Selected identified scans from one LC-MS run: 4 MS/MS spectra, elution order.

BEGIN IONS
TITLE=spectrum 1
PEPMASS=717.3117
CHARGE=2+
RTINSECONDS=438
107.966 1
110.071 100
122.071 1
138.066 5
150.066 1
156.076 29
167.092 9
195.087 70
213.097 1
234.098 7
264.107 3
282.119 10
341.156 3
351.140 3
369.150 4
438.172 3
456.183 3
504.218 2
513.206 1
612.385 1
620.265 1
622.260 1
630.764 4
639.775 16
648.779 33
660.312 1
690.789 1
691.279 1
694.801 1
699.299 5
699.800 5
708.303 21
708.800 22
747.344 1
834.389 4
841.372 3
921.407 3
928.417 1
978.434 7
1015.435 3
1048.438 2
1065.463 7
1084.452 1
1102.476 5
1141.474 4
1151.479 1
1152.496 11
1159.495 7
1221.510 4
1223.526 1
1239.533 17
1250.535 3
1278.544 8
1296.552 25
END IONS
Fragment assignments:
- 156.08: y1
- 341.16: y3
- 504.22: y4
- 660.31: y5
- 747.34: y6
- 834.39: y7
- 921.41: y8
- 978.43: y9
- 1065.46: y10
- 1152.50: y11
- 1239.53: y12
- 620.27: y12^2
- 1296.55: y13
- 648.78: y13^2
- 195.09: b2
- 282.12: b3
- 369.15: b4
- 456.18: b5
- 513.21: b6
- 1278.54: b13
- 639.78: b13^2
- 138.07: y1-H2O
- 1048.44: y10-NH3
- 1221.51: y12-H2O
- 264.11: b3-H2O
- 351.14: b4-H2O
- 438.17: b5-H2O
- 630.76: b13-H2O^2
- 167.09: a2
- 708.30: precursor-H2O^2
- 708.80: precursor-NH3^2
- 110.07: imm H
Possible peptides:
* HGSSSGSSSRYGQH (prob. 99%)
Backbone bonds with an ion: 12 of 13 | Protein match: Hornerin (HRNR, Q86YZ3) | Protein's organism: Homo sapiens

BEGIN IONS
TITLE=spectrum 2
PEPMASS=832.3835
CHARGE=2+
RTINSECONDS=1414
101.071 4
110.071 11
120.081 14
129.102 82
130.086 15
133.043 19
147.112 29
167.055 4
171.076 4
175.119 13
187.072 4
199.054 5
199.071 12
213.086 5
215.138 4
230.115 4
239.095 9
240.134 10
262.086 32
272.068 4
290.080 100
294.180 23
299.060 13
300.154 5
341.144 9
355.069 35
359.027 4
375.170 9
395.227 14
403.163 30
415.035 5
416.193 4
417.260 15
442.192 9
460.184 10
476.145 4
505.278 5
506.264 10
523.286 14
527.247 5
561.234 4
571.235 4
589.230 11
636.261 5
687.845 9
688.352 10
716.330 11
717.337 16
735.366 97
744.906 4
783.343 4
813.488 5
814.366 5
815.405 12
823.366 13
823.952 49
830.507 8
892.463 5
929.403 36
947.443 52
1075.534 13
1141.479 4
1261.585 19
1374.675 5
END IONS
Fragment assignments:
- 147.11: y1
- 294.18: y2
- 395.23: y3
- 523.29: y4
- 735.37: y6
- 947.44: y8
- 1075.53: y9
- 1374.68: y12
- 687.85: y12^2
- 290.08: b2
- 403.16: b3
- 460.18: b4
- 589.23: b5
- 814.37: b7
- 929.40: b8
- 1141.48: b10
- 129.10: y1-H2O
- 130.09: y1-NH3
- 505.28: y4-H2O
- 506.26: y4-NH3
- 272.07: b2-H2O
- 133.04: a1
- 262.09: a2
- 375.17: a3
- 561.23: a5
- 823.37: precursor-H2O^2
- 187.07: internal-GE
- 213.09: internal-PD
- 230.12: internal-QT
- 300.15: internal-EIG
- 341.14: internal-PDQ
- 442.19: internal-PDQT
- 101.07: imm Q
- 120.08: imm F
- 688.35: y12^2 iso1
Possible peptides:
* C[+57.0215]EIGEKPDPDQTFK (prob. 99%)
Backbone bonds with an ion: 11 of 13 | Protein match: Cell division cycle protein 27 homolog (CDC27, P30260) | Protein's organism: Homo sapiens

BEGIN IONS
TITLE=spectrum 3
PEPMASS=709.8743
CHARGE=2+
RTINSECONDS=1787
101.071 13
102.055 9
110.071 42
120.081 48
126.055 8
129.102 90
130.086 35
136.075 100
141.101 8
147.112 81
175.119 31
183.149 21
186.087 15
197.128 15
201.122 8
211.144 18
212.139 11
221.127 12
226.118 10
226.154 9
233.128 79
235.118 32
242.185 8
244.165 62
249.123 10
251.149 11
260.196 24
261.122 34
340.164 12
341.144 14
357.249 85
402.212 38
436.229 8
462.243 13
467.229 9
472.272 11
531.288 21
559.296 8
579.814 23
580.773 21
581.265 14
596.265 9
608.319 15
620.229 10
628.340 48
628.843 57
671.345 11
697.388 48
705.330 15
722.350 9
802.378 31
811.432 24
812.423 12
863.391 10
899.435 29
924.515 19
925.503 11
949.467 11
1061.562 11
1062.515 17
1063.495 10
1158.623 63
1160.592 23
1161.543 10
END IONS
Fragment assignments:
- 147.11: y1
- 260.20: y2
- 357.25: y3
- 472.27: y4
- 697.39: y6
- 811.43: y7
- 924.52: y8
- 1061.56: y9
- 531.29: y9^2
- 1158.62: y10
- 579.81: y10^2
- 628.34: y11^2
- 261.12: b2
- 608.32: b5
- 722.35: b6
- 129.10: y1-H2O
- 130.09: y1-NH3
- 242.19: y2-H2O
- 340.16: b3-H2O
- 705.33: b6-NH3
- 802.38: b7-NH3
- 233.13: a2
- 183.15: internal-PL-CO
- 211.14: internal-PL
- 226.12: internal-PQ
- 235.12: internal-PH
- 251.15: internal-HL
- 341.14: internal-PQD
- 462.24: internal-PHLN
- 559.30: internal-PPHLN
- 101.07: imm Q
- 110.07: imm H
- 136.08: imm Y
- 628.84: y11^2 iso1
Possible peptides:
* YPPHLNPQDPLK (prob. 99%)
Backbone bonds with an ion: 10 of 11 | Protein match: Nuclear factor 1 C-type (NFIC, P08651) | Protein's organism: Homo sapiens

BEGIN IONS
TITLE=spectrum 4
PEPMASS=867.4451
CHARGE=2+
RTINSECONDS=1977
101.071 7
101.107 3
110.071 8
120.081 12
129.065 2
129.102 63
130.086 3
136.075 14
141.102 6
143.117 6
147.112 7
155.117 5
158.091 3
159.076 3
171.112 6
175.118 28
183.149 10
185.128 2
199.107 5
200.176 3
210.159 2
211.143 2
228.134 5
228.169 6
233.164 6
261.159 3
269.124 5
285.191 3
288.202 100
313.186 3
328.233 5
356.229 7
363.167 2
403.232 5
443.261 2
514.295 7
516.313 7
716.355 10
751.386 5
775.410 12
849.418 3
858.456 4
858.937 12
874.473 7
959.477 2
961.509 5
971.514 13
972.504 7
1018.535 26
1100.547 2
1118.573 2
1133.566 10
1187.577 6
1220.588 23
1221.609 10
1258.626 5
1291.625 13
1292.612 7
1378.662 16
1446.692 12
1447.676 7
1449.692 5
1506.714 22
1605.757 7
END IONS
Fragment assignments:
- 175.12: y1
- 288.20: y2
- 403.23: y3
- 516.31: y4
- 775.41: y6
- 874.47: y7
- 961.51: y8
- 1018.54: y9
- 1133.57: y10
- 1220.59: y11
- 1291.63: y12
- 1378.66: y13
- 1449.69: y14
- 1506.71: y15
- 228.17: b2
- 285.19: b3
- 356.23: b4
- 443.26: b5
- 514.30: b6
- 716.36: b8
- 959.48: b11
- 1446.69: b15
- 158.09: y1-NH3
- 210.16: b2-H2O
- 211.14: b2-NH3
- 101.11: a1
- 200.18: a2
- 328.23: a4
- 858.94: precursor-NH3^2
- 101.07: internal-GA-CO
- 129.07: internal-GA
- 159.08: internal-AS
- 228.13: internal-VGA
Possible peptides:
* KVGASASDGSVC[+57.0215]VLDLR (prob. 99%)
Backbone bonds with an ion: 14 of 16

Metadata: Sample origin: Homo sapiens. Experimental condition: run type: fraction series; strain: MHCC97H; material: cells; health: hepatocellular carcinoma; method: Q Exactive, data-dependent LC-MS/MS. Peptides were fragmented with HCD.